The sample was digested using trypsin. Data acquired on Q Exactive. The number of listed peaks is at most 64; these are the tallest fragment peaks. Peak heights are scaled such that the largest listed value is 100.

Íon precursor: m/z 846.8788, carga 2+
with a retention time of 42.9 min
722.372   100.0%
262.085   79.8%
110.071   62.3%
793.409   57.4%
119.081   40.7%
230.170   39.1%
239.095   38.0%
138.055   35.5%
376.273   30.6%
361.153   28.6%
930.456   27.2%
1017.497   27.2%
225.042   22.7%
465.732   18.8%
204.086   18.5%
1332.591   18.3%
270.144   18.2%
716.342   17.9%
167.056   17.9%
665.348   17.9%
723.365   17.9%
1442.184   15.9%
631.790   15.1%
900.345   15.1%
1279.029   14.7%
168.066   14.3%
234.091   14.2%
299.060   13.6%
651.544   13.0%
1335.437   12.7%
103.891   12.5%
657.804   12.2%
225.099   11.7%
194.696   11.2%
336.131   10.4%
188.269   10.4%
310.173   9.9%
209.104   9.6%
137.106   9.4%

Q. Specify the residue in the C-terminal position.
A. Lysine, symbol K.

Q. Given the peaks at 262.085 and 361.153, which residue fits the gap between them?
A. Between the peaks lies a gap of 99.068, matching valine (V), for which the residue mass is 99.068.

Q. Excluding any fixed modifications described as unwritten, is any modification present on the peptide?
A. Yes, namely carbamidomethylation on C2, carbamidomethylation on C11 and a TMT 6/10/11-plex tag on K13.

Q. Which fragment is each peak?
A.
110.071  imm. H
209.104  HA internal
225.099  SH internal
230.170  tag ion
234.091  a2+
262.085  b2+
361.153  b3+
376.273  y1+
465.732  y6++
657.804  y10-H2O++
665.348  y3+
716.342  y11++
722.372  y4+
793.409  y5+
900.345  b8+
930.456  y6+
1017.497  y7+
1332.591  y10+

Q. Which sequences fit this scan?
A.
#1 TC(+57.02)VADESHAGC(+57.02)EK(+229.16), confident

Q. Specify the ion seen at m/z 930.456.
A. m/z 930.456 = y6+; the last 6 residues (HAGCEK), charge 1+.

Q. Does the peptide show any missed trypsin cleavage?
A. There are none.

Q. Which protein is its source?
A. Albumin (ALB, P02769), residues 76 to 88.